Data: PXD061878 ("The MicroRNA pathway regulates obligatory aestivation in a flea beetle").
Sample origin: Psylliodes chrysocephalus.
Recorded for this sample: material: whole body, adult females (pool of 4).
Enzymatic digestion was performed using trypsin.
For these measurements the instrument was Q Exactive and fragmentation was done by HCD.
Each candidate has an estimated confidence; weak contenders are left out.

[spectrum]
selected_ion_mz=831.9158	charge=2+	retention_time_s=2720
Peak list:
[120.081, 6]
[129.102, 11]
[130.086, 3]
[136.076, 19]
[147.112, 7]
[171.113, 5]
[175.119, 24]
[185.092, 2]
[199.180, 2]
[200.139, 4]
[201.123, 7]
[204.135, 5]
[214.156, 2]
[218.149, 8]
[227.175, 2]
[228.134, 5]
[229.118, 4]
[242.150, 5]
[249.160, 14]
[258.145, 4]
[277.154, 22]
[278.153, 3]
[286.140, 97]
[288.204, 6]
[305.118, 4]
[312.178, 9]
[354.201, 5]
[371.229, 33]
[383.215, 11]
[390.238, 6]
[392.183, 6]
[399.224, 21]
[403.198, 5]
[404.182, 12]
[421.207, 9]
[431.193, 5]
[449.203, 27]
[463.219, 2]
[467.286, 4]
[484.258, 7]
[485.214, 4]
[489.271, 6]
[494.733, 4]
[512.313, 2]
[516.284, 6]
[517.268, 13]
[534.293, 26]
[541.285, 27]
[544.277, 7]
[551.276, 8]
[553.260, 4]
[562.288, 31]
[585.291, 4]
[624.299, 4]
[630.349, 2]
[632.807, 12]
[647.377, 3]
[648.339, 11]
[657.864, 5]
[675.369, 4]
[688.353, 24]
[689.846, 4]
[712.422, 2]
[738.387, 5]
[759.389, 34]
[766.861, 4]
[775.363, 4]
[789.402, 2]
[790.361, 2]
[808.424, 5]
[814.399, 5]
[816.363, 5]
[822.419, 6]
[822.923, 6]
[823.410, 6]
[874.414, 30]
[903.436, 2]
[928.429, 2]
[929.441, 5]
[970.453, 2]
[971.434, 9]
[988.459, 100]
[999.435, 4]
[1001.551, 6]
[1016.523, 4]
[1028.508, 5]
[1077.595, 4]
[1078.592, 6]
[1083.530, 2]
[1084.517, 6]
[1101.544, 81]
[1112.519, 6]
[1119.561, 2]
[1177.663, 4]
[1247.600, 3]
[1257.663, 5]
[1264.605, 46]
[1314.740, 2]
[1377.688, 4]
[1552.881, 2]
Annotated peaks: [(175.119, "y1+ +R"), (312.178, "y2+ +H"), (383.215, "y3+ +A"), (484.258, "y4+ +T"), (541.285, "y5+ +G"), (688.353, "y6+ +F"), (759.389, "y7+ +A"), (874.414, "y8+ +D"), (988.459, "y9+ +N"), (494.733, "y9++"), (1101.544, "y10+ +I"), (551.276, "y10++"), (1264.605, "y11+ +Y"), (632.807, "y11++"), (1377.688, "y12+ +L"), (171.113, "b2+ +LG"), (286.140, "b3+ +D"), (399.224, "b4+ +L"), (562.288, "b5+ +Y"), (675.369, "b6+ +I"), (970.453, "y9-H2O+"), (971.434, "y9-NH3+"), (1083.530, "y10-H2O+"), (1084.517, "y10-NH3+"), (624.299, "y11-NH3++"), (766.861, "y14-NH3++"), (544.277, "b5-H2O+"), (258.145, "a3+"), (371.229, "a4+"), (534.293, "a5+"), (647.377, "a6+"), (200.139, "internal-IN-CO"), (201.123, "internal-DL-CO"), (228.134, "internal-IN"), (229.118, "internal-DL"), (249.160, "internal-LY-CO"), (277.154, "internal-LY"), (390.238, "internal-LYI"), (392.183, "internal-DLY"), (449.203, "internal-GDLY"), (120.081, "F immonium"), (136.076, "Y immonium")]
Matches: {"LGDLYINDAFGTAHR": "near certain"}
Modifications: none; Elemental formula: C74H111N21O23; Calculated mass: 1661.8162 Da; Bond coverage: 13 of 14; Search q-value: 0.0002; Protein: Phosphoglycerate kinase (PSYICH_LOCUS6511, A0A9P0CTV7); Protein positions: 155-169; Observed mass: 1661.817 Da; Order taken from the database: L1-G2